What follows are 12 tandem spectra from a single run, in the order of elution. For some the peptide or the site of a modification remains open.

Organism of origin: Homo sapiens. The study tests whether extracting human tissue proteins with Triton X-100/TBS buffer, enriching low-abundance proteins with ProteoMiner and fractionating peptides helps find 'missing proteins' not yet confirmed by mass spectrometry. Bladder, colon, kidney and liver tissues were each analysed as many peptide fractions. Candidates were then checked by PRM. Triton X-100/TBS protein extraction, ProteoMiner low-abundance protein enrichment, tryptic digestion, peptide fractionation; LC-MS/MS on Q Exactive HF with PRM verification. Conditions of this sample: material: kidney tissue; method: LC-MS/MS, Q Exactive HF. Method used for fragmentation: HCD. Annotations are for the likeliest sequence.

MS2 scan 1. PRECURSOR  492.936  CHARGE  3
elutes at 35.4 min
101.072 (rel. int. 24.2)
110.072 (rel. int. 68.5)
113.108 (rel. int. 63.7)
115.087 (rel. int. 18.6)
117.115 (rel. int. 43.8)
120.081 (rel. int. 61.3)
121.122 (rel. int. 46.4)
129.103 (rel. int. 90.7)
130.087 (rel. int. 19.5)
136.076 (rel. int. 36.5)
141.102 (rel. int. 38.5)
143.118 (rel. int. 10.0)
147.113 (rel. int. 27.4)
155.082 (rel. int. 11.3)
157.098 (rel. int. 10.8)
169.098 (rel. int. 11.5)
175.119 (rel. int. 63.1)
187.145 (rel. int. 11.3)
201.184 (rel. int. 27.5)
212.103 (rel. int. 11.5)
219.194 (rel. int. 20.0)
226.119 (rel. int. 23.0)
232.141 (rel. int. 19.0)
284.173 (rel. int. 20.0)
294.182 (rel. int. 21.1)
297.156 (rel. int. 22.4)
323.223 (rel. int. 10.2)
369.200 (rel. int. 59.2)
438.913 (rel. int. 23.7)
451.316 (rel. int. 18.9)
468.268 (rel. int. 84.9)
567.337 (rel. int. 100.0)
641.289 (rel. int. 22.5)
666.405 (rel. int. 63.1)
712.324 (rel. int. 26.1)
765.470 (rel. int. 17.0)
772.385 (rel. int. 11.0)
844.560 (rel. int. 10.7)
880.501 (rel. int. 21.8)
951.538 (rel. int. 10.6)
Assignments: 175.119 -> y1, 232.141 -> y2, 369.200 -> y3, 468.268 -> y4, 567.337 -> y5, 284.173 -> y5^2, 666.405 -> y6, 765.470 -> y7, 880.501 -> y8, 951.538 -> y9, 169.098 -> b2, 297.156 -> b3, 712.324 -> b8, 141.102 -> a2, 226.119 -> internal PQ, 101.072 -> immonium Q, 110.072 -> immonium H
Match: APQASAADVVVVHGR
Certainty: 0.99
Mods: none | Calculated monoisotopic mass: 1475.7845 Da | Protein match: 3-ketoacyl-CoA thiolase, peroxisomal (ACAA1, P09110) | Location: 30-44

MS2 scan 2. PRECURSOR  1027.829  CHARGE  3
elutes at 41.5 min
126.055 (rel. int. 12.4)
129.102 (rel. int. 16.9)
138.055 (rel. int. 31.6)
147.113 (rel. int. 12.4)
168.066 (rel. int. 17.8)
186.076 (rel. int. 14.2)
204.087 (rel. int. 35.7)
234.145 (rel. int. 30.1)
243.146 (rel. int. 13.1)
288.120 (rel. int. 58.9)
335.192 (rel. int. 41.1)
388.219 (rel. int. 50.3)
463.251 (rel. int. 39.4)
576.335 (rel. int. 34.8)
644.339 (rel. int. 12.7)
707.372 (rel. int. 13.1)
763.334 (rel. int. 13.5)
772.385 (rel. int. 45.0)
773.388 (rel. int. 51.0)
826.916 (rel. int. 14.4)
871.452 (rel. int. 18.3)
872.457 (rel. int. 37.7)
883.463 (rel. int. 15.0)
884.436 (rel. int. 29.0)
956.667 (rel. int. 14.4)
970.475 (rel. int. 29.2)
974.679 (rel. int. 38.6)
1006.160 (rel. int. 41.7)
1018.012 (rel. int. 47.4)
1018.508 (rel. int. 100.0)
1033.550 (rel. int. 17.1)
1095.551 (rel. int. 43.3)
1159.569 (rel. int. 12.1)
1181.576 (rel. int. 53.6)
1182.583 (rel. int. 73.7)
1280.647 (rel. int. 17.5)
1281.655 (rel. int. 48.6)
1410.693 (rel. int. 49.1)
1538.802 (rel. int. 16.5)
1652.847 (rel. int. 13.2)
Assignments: 147.113 -> y1, 234.145 -> y2, 335.192 -> y3, 463.251 -> y4, 576.335 -> y5, 707.372 -> y6, 1095.551 -> y10, 1182.583 -> y11, 1281.655 -> y12, 1410.693 -> y13, 1538.802 -> y14, 1652.847 -> y15, 826.916 -> y15^2, 883.463 -> y16^2, 129.102 -> y1-H2O, 1018.012 -> y19-H2O^2, 1018.508 -> y19-NH3^2, 243.146 -> internal NK, 288.120 -> internal SAE, 388.219 -> internal TKSA
Match: AEEWFHTKSAELNKEVSTN[+0.9840]TAMIQTSK
Certainty: 0.55
Not ruled out: AEEWFHTKSAELN[+0.9840]KEVSTNTAMIQTSK - 0.40
The fragments leave the site open.
Protein match: Keratin, type I cytoskeletal 13 (KRT13, P13646) | Location: 292-318

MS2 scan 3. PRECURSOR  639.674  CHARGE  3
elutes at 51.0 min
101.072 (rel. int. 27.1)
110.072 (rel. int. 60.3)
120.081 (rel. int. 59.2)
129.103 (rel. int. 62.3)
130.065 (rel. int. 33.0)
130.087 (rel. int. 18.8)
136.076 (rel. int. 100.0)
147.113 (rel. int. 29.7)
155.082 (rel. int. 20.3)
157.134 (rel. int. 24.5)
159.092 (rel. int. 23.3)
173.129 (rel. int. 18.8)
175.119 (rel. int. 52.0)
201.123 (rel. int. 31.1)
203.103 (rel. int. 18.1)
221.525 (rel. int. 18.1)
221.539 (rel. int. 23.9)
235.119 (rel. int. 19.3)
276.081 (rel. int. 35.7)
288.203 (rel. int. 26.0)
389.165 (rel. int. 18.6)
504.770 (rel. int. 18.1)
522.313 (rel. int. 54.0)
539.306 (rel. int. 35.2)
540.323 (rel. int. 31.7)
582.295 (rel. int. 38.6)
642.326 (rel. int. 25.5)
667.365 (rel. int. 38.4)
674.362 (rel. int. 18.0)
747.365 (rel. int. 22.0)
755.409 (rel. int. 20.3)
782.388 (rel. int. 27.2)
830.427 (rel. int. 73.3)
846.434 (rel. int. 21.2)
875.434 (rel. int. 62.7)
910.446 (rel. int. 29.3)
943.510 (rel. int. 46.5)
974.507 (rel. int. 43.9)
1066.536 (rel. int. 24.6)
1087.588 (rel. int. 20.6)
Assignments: 175.119 -> y1, 288.203 -> y2, 539.306 -> y4, 667.365 -> y5, 830.427 -> y6, 943.510 -> y7, 674.362 -> b5, 875.434 -> b7, 974.507 -> b8, 1087.588 -> b9, 101.072 -> immonium Q, 110.072 -> immonium H, 120.081 -> immonium F, 136.076 -> immonium Y
Match: RFLQESNVLYQHNLR
Certainty: 0.99
Mods: none | Calculated monoisotopic mass: 1916.0017 Da | Protein match: Signal transducer and activator of transcription 3 (STAT3, P40763) | Location: 70-84

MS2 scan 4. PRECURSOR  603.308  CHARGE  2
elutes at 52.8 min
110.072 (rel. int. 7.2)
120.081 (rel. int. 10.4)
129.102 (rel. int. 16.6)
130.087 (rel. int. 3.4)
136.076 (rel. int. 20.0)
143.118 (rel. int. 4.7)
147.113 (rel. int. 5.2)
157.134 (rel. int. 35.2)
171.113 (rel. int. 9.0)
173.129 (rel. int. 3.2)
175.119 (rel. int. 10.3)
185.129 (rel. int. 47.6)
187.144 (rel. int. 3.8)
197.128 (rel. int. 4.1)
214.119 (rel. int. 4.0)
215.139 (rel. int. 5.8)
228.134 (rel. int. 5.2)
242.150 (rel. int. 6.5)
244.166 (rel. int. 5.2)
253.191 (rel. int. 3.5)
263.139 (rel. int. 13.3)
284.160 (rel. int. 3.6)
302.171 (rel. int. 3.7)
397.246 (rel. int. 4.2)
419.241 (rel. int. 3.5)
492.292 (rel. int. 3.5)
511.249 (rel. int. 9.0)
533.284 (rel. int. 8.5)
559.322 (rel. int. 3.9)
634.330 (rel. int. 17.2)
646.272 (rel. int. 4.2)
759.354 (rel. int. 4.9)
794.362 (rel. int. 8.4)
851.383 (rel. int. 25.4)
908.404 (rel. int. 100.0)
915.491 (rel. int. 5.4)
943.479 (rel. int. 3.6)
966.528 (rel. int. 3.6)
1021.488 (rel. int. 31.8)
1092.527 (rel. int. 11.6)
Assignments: 263.139 -> y2, 419.241 -> y3, 533.284 -> y4, 634.330 -> y5, 794.362 -> y6, 851.383 -> y7, 908.404 -> y8, 1021.488 -> y9, 511.249 -> y9^2, 1092.527 -> y10, 185.129 -> b2, 943.479 -> b9, 157.134 -> a2, 143.118 -> internal LG-CO, 171.113 -> internal LG, 228.134 -> internal LGG, 242.150 -> internal ALG, 120.081 -> immonium F
Match: LALGGC[+57.0215]TNRPF
Certainty: 0.99
Mods: carbamidomethylation on C6 | Calculated monoisotopic mass: 1204.6023 Da | Protein match: Small ribosomal subunit protein bS16m (MRPS16, Q9Y3D3) | Location: 21-31

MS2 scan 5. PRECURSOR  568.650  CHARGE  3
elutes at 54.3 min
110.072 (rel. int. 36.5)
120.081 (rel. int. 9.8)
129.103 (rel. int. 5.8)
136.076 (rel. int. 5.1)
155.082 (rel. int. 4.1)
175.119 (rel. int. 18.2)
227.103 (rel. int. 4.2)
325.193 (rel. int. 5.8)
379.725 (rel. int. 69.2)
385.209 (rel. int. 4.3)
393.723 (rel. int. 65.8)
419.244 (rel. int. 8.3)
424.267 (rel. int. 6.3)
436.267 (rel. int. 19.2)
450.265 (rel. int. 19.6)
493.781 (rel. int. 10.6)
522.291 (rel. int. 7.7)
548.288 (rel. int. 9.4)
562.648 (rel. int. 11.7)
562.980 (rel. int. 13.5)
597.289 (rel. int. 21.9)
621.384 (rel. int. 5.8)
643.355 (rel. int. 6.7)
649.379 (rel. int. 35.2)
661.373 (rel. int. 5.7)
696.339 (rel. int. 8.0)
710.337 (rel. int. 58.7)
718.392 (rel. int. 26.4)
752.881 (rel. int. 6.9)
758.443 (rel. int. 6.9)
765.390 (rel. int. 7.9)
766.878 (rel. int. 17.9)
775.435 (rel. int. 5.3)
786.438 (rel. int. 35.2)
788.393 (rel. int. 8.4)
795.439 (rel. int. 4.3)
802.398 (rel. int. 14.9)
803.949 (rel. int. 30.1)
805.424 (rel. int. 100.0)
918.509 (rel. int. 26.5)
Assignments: 175.119 -> y1, 419.244 -> y3, 548.288 -> y4, 661.373 -> y5, 718.392 -> y6, 805.424 -> y7, 918.509 -> y8, 775.435 -> y13^2, 803.949 -> y14^2, 155.082 -> b2, 424.267 -> b4, 649.379 -> b6, 325.193 -> b6^2, 786.438 -> b7, 393.723 -> b7^2, 450.265 -> b8^2, 493.781 -> b9^2, 522.291 -> b10^2, 643.355 -> b12^2, 788.393 -> y7-NH3, 795.439 -> y14-NH3^2, 385.209 -> b7-NH3^2, 621.384 -> a6, 758.443 -> a7, 562.648 -> precursor-H2O^3, 562.980 -> precursor-NH3^3, 110.072 -> immonium H
Match: PGLRPQHLSGLEMIR
Certainty: 0.99
Mods: none | Calculated monoisotopic mass: 1702.9301 Da | Protein match: RNA 3'-terminal phosphate cyclase (RTCA, O00442) | Location: 46-60

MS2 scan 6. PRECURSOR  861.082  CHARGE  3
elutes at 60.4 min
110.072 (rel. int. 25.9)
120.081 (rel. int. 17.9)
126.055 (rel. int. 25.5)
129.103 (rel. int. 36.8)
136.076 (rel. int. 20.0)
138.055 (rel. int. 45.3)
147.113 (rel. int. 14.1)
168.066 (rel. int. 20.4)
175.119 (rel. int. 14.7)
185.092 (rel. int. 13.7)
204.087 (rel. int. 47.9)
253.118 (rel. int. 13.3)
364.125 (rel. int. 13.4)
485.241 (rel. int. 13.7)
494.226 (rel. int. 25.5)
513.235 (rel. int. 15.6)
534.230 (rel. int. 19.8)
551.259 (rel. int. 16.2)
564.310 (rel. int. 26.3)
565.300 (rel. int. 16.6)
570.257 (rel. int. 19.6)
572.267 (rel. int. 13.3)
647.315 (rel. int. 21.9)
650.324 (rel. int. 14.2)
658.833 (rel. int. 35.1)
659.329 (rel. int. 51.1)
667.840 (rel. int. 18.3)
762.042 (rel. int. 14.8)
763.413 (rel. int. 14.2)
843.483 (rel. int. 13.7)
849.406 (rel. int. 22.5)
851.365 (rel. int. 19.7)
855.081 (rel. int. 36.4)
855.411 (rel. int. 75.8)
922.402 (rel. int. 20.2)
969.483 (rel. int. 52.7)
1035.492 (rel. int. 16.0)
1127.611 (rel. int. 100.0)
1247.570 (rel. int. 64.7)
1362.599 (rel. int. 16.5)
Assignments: 253.118 -> y2, 513.235 -> y4, 570.257 -> y5, 851.365 -> y8, 922.402 -> y9, 1035.492 -> y10, 1247.570 -> y12, 1362.599 -> y13, 551.259 -> b5, 763.413 -> b7, 667.840 -> b13^2, 364.125 -> b3-NH3, 534.230 -> b5-NH3, 647.315 -> b6-NH3, 658.833 -> b13-H2O^2, 659.329 -> b13-NH3^2, 855.081 -> precursor-H2O^3, 855.411 -> precursor-NH3^3, 185.092 -> internal PS, 110.072 -> immonium H, 120.081 -> immonium F, 136.076 -> immonium Y
Match: QDHGLIVSGPSKDPDLASGHGPYSF
Certainty: 0.90
Mods: none | Calculated monoisotopic mass: 2580.2245 Da | Protein match: Cadherin-16 (CDH16, O75309) | Location: 680-704

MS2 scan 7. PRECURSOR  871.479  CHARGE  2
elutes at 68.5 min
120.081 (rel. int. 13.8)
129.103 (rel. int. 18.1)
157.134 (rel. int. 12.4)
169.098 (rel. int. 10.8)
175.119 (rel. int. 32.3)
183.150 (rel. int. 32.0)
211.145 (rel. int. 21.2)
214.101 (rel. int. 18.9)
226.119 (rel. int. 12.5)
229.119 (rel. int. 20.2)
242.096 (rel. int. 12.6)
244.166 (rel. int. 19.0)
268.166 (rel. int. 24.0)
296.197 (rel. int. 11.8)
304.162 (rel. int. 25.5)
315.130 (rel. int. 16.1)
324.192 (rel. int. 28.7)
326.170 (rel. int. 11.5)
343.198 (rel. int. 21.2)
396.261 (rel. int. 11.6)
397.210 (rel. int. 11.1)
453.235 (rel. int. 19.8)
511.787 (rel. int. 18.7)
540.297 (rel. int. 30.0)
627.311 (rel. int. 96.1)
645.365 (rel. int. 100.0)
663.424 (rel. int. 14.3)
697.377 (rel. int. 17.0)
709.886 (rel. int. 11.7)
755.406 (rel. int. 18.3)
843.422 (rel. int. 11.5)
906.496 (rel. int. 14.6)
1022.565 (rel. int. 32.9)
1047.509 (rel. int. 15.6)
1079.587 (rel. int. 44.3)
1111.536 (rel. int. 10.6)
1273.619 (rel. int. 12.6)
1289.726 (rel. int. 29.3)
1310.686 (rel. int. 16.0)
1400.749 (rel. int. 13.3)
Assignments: 175.119 -> y1, 304.162 -> y2, 627.311 -> y5, 755.406 -> y6, 1022.565 -> y9, 511.787 -> y9^2, 1079.587 -> y10, 540.297 -> y10^2, 1289.726 -> y12, 645.365 -> y12^2, 709.886 -> y13^2, 324.192 -> b3, 453.235 -> b4, 1400.749 -> y13-H2O, 296.197 -> a3, 183.150 -> internal PL-CO, 211.145 -> internal PL, 229.119 -> internal VE, 268.166 -> internal PLG, 326.170 -> internal VEP, 396.261 -> internal PGLK, 397.210 -> internal EPLG
Match: [-17.0265]-QLVEPLGPGLKPPEER
Certainty: 0.99
Mods: cyclisation to pyroglutamate on the N-terminus | Calculated monoisotopic mass: 1740.9410 Da | Protein match: Trifunctional enzyme subunit alpha, mitochondrial (HADHA, P40939) | Location: 220-235

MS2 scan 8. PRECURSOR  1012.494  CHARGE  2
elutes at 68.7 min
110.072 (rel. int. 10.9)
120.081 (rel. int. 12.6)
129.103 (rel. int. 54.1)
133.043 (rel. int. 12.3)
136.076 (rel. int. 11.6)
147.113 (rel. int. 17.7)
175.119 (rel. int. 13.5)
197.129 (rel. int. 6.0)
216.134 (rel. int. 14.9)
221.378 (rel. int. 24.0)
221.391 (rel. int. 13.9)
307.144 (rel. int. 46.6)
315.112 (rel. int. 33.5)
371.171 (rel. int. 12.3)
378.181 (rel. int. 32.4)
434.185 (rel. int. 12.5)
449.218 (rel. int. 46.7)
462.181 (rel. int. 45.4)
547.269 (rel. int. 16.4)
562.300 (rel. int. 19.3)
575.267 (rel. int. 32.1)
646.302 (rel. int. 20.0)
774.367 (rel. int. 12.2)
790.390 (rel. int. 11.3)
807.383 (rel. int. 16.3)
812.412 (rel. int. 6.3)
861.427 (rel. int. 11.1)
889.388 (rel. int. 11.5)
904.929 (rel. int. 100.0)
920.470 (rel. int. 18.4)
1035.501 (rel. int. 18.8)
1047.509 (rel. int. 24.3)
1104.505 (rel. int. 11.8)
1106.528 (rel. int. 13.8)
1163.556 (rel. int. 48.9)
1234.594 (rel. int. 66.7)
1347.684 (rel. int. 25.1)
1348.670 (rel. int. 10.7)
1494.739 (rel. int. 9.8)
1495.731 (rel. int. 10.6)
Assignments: 147.113 -> y1, 307.144 -> y2, 378.181 -> y3, 449.218 -> y4, 562.300 -> y5, 807.383 -> y7, 920.470 -> y8, 1035.501 -> y9, 1106.528 -> y10, 1163.556 -> y11, 1234.594 -> y12, 1347.684 -> y13, 1494.739 -> y14, 904.929 -> y17^2, 216.134 -> b2, 790.390 -> b7, 861.427 -> b8, 1104.505 -> b11, 129.103 -> y1-H2O, 315.112 -> internal PGC[+57.0215], 462.181 -> internal PGC[+57.0215]F, 575.267 -> internal PGC[+57.0215]FI, 646.302 -> internal PGC[+57.0215]FIA, 120.081 -> immonium F, 133.043 -> immonium C(cam), 1495.731 -> y14 isotope
Match: SKPGC[+57.0215]FIAGADINMLAAC[+57.0215]K
Certainty: 0.99
Mods: carbamidomethylation on C5 and carbamidomethylation on C18 | Calculated monoisotopic mass: 2022.9689 Da | Protein match: Trifunctional enzyme subunit alpha, mitochondrial (HADHA, P40939) | Location: 93-111

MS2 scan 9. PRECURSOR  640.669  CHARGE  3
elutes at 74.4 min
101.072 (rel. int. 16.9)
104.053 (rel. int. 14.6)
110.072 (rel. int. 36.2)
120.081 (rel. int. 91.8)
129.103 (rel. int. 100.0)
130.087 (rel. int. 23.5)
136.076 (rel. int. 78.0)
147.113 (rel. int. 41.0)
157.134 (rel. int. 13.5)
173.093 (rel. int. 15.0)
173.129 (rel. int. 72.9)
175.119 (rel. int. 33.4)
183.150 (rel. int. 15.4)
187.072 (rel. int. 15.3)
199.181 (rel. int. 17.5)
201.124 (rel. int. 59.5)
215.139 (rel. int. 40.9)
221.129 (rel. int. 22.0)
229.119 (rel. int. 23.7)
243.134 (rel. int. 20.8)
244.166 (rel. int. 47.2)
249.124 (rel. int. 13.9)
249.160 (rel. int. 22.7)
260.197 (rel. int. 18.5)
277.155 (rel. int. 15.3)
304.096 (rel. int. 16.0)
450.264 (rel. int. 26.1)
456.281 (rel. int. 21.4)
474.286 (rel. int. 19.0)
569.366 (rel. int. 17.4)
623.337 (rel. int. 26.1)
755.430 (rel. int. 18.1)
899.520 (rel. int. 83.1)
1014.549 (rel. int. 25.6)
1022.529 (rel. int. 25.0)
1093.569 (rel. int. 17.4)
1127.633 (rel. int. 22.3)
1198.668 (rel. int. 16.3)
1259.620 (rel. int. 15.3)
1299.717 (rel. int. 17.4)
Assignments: 147.113 -> y1, 260.197 -> y2, 899.520 -> y8, 450.264 -> y8^2, 1014.549 -> y9, 1127.633 -> y10, 1198.668 -> y11, 1299.717 -> y12, 201.124 -> b2, 129.103 -> y1-H2O, 130.087 -> y1-NH3, 173.129 -> a2, 173.093 -> internal TA, 187.072 -> internal DA, 215.139 -> internal EI-CO, 221.129 -> internal FT-CO, 229.119 -> internal LD, 243.134 -> internal EI, 249.124 -> internal FT, 120.081 -> immonium F
Match: ISSDAFTALDPLGDKEIK
Certainty: 0.90
Mods: none | Calculated monoisotopic mass: 1918.9888 Da | Protein match: Disabled homolog 2 (DAB2, P98082) | Location: 632-649

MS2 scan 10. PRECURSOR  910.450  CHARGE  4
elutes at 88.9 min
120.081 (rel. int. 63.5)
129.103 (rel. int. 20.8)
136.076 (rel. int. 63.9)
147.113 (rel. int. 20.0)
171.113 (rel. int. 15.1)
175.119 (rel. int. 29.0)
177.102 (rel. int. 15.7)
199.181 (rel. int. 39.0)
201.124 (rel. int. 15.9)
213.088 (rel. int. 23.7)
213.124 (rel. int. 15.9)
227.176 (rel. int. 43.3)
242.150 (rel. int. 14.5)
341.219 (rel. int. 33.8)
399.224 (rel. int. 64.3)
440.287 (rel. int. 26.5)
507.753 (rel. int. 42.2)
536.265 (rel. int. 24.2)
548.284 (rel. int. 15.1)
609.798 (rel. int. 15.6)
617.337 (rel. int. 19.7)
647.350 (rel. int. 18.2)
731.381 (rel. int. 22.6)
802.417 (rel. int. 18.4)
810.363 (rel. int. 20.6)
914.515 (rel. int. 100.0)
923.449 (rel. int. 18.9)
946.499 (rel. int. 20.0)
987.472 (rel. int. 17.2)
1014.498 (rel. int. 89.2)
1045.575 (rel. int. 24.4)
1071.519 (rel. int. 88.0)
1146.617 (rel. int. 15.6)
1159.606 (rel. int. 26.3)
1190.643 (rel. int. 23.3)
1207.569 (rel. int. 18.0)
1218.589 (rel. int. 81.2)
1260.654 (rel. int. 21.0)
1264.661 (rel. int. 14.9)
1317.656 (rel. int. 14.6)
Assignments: 175.119 -> y1, 617.337 -> y6, 731.381 -> y7, 802.417 -> y8, 1014.498 -> y10, 507.753 -> y10^2, 1071.519 -> y11, 536.265 -> y11^2, 1218.589 -> y12, 609.798 -> y12^2, 1317.656 -> y13, 227.176 -> b2, 399.224 -> b4, 946.499 -> b9, 1045.575 -> b10, 1146.617 -> b11, 199.181 -> a2, 171.113 -> internal LG, 201.124 -> internal VT, 213.088 -> internal DP, 242.150 -> internal GLA, 341.219 -> internal VGLA, 548.284 -> internal PPPQQ, 647.350 -> internal PPPQQV, 120.081 -> immonium F, 136.076 -> immonium Y
Match: LLGDPPPQQVTQTDDPDVGLAYVFGPDANSGQVAR picked at isotope +1
Certainty: 0.90
Mods: none | Calculated monoisotopic mass: 3636.7696 Da | Protein match: Collagen alpha-1(XVIII) chain (COL18A1, P39060) | Location: 462-496

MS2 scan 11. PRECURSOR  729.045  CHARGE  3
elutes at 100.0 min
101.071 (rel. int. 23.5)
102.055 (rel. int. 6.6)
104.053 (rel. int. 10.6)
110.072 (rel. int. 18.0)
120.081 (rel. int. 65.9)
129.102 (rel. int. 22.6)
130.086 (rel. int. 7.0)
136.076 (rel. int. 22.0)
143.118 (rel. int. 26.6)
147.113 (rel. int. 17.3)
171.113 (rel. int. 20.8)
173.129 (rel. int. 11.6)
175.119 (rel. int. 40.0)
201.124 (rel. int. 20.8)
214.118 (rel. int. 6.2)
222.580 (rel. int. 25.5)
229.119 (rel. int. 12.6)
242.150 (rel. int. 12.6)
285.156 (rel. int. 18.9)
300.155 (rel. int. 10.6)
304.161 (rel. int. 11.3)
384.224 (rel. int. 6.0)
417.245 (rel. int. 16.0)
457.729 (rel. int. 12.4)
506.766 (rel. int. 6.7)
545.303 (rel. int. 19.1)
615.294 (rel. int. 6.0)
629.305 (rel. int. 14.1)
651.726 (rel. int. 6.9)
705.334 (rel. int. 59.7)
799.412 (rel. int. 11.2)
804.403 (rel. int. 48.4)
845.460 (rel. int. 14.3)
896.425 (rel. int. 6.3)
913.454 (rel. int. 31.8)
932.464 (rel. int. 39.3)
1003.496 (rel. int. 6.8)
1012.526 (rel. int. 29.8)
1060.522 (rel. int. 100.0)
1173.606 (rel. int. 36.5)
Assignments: 175.119 -> y1, 304.161 -> y2, 417.245 -> y3, 545.303 -> y4, 705.334 -> y5, 804.403 -> y6, 932.464 -> y7, 1003.496 -> y8, 1060.522 -> y9, 1173.606 -> y10, 171.113 -> b2, 285.156 -> b4, 384.224 -> b5, 615.294 -> b7, 799.412 -> b9, 913.454 -> b10, 1012.526 -> b11, 457.729 -> y7-H2O^2, 896.425 -> b10-NH3, 143.118 -> a2, 214.118 -> internal NV, 242.150 -> internal QL, 101.071 -> immonium Q, 102.055 -> immonium E
Match: AVGGVC[+57.0215]ALANVLGAQVC[+57.0215]QLER
Certainty: 0.99
Mods: carbamidomethylation on C6 and carbamidomethylation on C17 | Calculated monoisotopic mass: 2184.1143 Da | Protein match: 4-hydroxy-2-oxoglutarate aldolase, mitochondrial (HOGA1, Q86XE5) | Location: 235-255

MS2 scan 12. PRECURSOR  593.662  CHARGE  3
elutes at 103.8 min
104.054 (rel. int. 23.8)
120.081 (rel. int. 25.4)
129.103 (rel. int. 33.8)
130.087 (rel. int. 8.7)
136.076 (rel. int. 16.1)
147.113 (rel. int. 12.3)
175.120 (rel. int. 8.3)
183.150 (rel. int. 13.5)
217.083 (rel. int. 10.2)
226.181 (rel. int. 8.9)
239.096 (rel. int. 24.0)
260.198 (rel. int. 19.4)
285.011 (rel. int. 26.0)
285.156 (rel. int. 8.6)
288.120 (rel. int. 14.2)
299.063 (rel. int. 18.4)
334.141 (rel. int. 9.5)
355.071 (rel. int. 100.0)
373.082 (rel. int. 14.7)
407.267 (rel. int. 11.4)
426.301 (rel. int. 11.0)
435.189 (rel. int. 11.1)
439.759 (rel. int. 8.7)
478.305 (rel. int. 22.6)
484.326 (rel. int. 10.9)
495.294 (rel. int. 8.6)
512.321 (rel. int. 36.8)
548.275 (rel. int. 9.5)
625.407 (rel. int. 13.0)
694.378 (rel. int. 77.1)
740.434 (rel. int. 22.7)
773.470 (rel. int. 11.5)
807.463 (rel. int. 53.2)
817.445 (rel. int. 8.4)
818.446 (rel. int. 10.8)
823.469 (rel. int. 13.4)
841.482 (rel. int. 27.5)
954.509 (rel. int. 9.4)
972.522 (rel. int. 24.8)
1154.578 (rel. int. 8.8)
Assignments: 147.113 -> y1, 260.198 -> y2, 407.267 -> y3, 478.305 -> y4, 694.378 -> y6, 807.463 -> y7, 1154.578 -> y10, 512.321 -> b5, 625.407 -> b6, 740.434 -> b7, 841.482 -> b8, 972.522 -> b9, 129.103 -> y1-H2O, 130.087 -> y1-NH3, 495.294 -> b5-NH3, 823.469 -> b8-H2O, 954.509 -> b9-H2O, 484.326 -> a5, 217.083 -> internal DT, 285.156 -> internal GNI, 288.120 -> internal TDA, 334.141 -> internal DAF, 435.189 -> internal TDAF, 104.054 -> immonium M, 120.081 -> immonium F
Match: KVGNIIDTMITDAFLK
Certainty: 0.99
Mods: none | Calculated monoisotopic mass: 1777.9648 Da | Protein match: Deoxynucleoside triphosphate triphosphohydrolase SAMHD1 (SAMHD1, Q9Y3Z3) | Location: 377-392